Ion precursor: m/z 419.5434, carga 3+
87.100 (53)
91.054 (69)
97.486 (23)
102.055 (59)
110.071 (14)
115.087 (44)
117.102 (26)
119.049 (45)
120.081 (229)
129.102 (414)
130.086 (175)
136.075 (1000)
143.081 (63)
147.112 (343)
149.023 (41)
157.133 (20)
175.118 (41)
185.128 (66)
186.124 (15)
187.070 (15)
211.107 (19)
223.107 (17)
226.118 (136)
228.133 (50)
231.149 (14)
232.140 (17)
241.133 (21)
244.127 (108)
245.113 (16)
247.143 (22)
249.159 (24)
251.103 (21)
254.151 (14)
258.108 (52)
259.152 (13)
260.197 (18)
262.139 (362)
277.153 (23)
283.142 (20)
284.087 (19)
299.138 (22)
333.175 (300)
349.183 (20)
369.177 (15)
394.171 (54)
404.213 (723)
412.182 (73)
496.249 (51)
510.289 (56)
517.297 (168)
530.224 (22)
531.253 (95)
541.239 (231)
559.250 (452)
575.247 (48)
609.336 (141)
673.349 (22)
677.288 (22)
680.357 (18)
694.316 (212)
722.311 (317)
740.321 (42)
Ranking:
#1 EGDKFYIAADK | 99%
Matched intensity: 75% | Bond coverage: 7 of 10 | Order taken from the database: E1-G2, D3-F5
Fragment annotation: a1 at 102.06; internal-AA-28 at 115.09; Imm-F at 120.08; y1-18 at 129.10; y1-17 at 130.09; Imm-Y at 136.08; internal-AA at 143.08; y1 at 147.11; internal-IA-28 at 157.13; internal-IA at 185.13; b2 at 187.07; y2-18 at 244.13; y2-17 at 245.11; internal-YI-28 at 249.16; internal-AAD at 258.11; y5(2+) at 259.15; y2 at 262.14; internal-YI at 277.15; b3-18 at 284.09; y3 at 333.18; y4 at 404.21; b4-18 at 412.18; y5 at 517.30; b5-18 at 559.25; y6 at 680.36; b6-18 at 722.31; b6 at 740.32

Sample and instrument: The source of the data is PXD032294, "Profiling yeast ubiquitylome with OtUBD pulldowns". The sample material stems from Saccharomyces cerevisiae. Recorded for this sample: material: whole cell lysate, affinity pulldown eluate; medium: YPD; time: mid-exponential phase. Protein digestion was performed with trypsin. Run on Q Exactive.